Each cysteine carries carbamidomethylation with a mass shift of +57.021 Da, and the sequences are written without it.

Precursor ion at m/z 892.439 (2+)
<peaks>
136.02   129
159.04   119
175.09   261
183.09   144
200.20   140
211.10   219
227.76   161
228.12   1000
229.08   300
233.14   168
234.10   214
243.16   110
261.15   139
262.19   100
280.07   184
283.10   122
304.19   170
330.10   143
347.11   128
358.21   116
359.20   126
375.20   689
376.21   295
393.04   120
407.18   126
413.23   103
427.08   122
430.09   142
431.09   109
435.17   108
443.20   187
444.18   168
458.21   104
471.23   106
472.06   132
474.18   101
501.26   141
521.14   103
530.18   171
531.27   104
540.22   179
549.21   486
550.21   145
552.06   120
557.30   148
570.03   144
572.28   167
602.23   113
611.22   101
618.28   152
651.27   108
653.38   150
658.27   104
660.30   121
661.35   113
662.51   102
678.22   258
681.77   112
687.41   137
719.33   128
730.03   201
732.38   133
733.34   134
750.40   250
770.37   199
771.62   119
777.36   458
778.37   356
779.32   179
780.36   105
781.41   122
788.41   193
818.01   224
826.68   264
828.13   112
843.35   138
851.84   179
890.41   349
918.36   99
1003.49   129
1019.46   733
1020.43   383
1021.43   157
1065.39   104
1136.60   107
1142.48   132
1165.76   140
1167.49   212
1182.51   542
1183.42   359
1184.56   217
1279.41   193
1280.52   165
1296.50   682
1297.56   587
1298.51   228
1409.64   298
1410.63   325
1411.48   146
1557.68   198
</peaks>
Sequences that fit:
  INFLNYEIVENMER, 99%
Mods: none
Monoisotopic mass: 1782.8611 Da
Share of listed intensity explained: 43%
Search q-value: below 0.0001
Taxon: Trichodesmium erythraeum
Measured neutral mass: 1782.863 Da
Residues the ladder does not order: I1-N2
Fragment matches: 136.02: imm Y, 175.09: y1, 200.20: a2, 211.10: b2-NH3, 228.12: b2, 304.19: y2, 347.11: a3, 358.21: b3-NH3, 375.20: b3, 435.17: y3, 471.23: b4-NH3, 549.21: y4, 550.21: y4+i, 602.23: b5, 678.22: y5, 777.36: y6, 890.41: y7, 1019.46: y8, 1020.43: y8+i, 1182.51: y9, 1183.42: y9+i, 1296.50: y10, 1297.56: y10+i, 1409.64: y11, 1410.63: y11+i

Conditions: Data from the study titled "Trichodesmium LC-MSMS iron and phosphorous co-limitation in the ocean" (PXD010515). Species: Trichodesmium erythraeum IMS101. Experimental condition: strain: IMS101. The protein sample was treated with trypsin for digestion. Instrument = Orbitrap Fusion. Fragment tolerance: 0.5 m/z.